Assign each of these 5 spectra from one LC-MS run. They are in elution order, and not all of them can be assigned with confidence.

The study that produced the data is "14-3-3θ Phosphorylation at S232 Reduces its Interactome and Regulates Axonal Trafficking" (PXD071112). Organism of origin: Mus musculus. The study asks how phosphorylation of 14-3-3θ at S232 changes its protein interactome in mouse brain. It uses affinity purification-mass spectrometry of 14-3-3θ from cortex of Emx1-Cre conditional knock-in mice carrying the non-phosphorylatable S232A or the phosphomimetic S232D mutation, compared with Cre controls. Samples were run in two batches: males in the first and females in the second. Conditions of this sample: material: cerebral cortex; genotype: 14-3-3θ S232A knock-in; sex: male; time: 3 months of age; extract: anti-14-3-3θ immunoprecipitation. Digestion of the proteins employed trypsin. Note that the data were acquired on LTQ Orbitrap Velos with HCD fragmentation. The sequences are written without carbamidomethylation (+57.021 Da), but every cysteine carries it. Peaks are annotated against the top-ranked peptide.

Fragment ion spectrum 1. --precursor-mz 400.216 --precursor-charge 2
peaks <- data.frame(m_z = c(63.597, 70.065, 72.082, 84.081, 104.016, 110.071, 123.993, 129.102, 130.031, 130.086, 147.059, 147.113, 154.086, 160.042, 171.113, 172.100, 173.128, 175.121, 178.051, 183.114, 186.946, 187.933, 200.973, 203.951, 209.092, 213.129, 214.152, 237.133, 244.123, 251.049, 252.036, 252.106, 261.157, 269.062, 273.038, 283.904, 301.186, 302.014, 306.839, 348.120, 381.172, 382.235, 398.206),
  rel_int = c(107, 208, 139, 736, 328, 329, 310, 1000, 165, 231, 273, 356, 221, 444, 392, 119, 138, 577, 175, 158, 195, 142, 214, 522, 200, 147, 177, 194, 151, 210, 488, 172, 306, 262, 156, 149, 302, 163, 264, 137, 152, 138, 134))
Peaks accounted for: nothing assigned
Plausible peptides: no peptide assigned
Measured neutral mass: 798.417 Da

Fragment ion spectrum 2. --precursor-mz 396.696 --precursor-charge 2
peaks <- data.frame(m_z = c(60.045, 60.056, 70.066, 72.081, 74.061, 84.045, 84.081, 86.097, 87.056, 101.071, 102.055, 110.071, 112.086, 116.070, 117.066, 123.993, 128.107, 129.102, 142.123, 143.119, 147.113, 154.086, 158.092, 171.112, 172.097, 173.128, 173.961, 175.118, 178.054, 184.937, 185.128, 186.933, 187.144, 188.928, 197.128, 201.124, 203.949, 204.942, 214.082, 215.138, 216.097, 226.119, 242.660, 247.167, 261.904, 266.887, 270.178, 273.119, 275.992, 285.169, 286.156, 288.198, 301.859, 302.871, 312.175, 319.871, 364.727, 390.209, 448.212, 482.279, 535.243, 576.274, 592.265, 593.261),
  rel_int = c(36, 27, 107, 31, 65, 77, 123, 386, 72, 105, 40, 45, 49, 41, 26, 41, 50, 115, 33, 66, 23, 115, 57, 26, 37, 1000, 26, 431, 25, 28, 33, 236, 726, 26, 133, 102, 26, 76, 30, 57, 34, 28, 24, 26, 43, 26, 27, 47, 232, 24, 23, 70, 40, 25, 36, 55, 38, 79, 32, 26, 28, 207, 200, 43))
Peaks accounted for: 175.118 -> y1; 448.212 -> y4; 535.243 -> y5; 592.265 -> y6; 201.124 -> b2; 158.092 -> y1-NH3; 273.119 -> y2-NH3; 216.097 -> y4-NH3 2+; 60.045 -> a1; 173.128 -> a2; 86.097 -> imm(L/I); 112.086 -> imm(R-NH3)
Plausible peptides:
1) SLGSSADR - 95%
Measured neutral mass: 791.377 Da; Residues whose order the peaks leave open: S1-L2, S5-D7

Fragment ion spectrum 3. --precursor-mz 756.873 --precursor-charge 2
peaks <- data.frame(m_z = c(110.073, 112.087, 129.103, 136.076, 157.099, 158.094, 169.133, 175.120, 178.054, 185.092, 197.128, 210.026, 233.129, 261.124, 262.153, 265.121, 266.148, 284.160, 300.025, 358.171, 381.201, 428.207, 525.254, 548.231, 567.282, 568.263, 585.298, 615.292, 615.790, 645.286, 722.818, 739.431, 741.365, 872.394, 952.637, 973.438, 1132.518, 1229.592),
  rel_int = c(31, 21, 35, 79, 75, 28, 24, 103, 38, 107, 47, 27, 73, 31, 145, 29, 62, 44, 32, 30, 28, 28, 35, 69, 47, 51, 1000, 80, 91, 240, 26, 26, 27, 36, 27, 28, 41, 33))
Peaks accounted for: 175.120 -> y1; 262.153 -> y2; 585.298 -> y5; 872.394 -> y8; 1132.518 -> y10; 1229.592 -> y11; 615.292 -> y11 2+; 185.092 -> b2; 284.160 -> b3; 158.094 -> y1-NH3; 567.282 -> y5-H2O; 568.263 -> y5-NH3; 266.148 -> b3-H2O; 157.099 -> a2; 169.133 -> internal PV-CO; 197.128 -> internal PV; 233.129 -> internal PY-CO; 261.124 -> internal PY; 548.231 -> internal PYTAD; 645.286 -> internal PPYTAD; 112.087 -> imm(R-NH3); 136.076 -> imm(Y); 615.790 -> y11 2+ isotope
Plausible peptides:
1) SPVPPYTADPPESR - 99%
Measured neutral mass: 1511.731 Da; Residues whose order the peaks leave open: S1-P2, P5-Y6, T7-D9, P10-E12

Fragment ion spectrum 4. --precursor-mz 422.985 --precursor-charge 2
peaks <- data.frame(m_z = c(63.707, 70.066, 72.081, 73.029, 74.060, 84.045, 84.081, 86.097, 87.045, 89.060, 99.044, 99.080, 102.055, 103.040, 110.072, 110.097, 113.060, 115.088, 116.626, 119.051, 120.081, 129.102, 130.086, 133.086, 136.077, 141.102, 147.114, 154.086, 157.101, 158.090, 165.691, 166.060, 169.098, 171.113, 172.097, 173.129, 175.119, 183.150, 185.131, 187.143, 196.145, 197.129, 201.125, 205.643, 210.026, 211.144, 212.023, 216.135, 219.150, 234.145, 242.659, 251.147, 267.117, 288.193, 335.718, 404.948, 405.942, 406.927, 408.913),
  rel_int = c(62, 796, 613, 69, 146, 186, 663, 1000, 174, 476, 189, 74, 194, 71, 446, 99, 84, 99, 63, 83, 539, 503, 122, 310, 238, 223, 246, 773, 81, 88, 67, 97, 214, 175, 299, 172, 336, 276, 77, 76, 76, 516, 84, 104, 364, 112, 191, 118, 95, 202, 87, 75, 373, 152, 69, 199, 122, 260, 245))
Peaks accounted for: nothing assigned
Plausible peptides: none found
Measured neutral mass: 843.955 Da

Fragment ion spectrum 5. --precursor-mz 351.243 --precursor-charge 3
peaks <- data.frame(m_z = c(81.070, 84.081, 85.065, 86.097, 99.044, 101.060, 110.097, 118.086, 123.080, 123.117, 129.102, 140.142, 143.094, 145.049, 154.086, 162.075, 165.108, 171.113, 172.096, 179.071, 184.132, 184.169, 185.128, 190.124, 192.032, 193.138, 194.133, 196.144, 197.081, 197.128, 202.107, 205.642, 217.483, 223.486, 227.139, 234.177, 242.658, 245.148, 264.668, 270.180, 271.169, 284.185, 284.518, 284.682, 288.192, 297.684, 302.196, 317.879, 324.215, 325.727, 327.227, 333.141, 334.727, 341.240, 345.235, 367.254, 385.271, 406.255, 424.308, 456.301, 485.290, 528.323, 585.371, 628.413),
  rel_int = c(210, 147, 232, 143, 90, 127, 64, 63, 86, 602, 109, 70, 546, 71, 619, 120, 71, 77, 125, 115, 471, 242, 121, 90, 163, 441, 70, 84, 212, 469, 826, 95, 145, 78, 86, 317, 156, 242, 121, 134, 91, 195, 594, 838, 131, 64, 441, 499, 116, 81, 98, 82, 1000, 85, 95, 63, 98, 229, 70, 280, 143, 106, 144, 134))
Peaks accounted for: nothing assigned
Plausible peptides: no peptide assigned
Measured neutral mass: 1050.707 Da